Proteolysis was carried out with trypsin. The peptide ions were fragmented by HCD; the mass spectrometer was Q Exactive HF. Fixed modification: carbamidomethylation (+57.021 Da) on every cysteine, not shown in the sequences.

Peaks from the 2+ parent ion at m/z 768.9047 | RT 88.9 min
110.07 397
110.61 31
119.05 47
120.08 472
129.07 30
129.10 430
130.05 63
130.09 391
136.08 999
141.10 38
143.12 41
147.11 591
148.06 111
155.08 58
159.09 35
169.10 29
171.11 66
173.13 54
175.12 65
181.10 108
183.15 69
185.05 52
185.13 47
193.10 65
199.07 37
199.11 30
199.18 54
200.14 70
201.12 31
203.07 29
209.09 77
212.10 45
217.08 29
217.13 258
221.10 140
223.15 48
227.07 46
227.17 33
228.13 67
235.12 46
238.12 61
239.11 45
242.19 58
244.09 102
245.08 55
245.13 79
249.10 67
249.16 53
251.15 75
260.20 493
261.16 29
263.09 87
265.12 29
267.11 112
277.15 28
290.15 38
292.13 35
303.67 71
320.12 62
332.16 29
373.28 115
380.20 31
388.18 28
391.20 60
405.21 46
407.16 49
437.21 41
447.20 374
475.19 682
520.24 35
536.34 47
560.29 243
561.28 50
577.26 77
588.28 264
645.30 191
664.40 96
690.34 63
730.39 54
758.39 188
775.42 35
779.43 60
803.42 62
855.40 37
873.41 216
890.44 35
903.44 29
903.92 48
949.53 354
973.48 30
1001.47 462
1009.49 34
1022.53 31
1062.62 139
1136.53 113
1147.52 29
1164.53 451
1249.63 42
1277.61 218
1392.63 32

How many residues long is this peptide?
Peptide length = 13 residues.

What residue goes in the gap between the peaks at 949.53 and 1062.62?
That is a gap of 113.09, so it matches leucine or isoleucine (L/I) (residue mass 113.08).

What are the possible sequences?
[Gln->pyro-Glu]-QPEHLGLDQYIIK
P(correct): 99%

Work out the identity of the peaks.
| m/z | ion |
|---|---|
| 147.11 | y1 |
| 260.20 | y2 |
| 373.28 | y3 |
| 536.34 | y4 |
| 664.40 | y5 |
| 779.43 | y6 |
| 949.53 | y8 |
| 1062.62 | y9 |
| 209.09 | b2 |
| 475.19 | b4 |
| 588.28 | b5 |
| 645.30 | b6 |
| 758.39 | b7 |
| 873.41 | b8 |
| 437.21 | b8++ |
| 1001.47 | b9 |
| 1164.53 | b10 |
| 1277.61 | b11 |
| 129.10 | y1-H2O |
| 130.09 | y1-NH3 |
| 242.19 | y2-H2O |
| 320.12 | b3-H2O |
| 855.40 | b8-H2O |
| 181.10 | a2 |
| 447.20 | a4 |
| 730.39 | a7 |
| 973.48 | a9 |
| 1136.53 | a10 |
| 143.12 | int LG-CO |
| 171.11 | int LG |
| 199.18 | int II-CO |
| 223.15 | int HL-CO |
| 227.17 | int II |
| 239.11 | int EH-CO |
| 244.09 | int DQ |
| 249.10 | int EH-H2O |
| 249.16 | int YI-CO |
| 251.15 | int HL |
| 267.11 | int EH |
| 277.15 | int YI |
| 292.13 | int QY |
| 380.20 | int EHL |
| 405.21 | int QYI |
| 407.16 | int DQY |
| 520.24 | int LDQY |
| 110.07 | imm(H) |
| 136.08 | imm(Y) |

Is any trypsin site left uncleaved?
The peptide contains none.

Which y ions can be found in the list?
y1, y2, y3, y4, y5, y6, y8 and y9.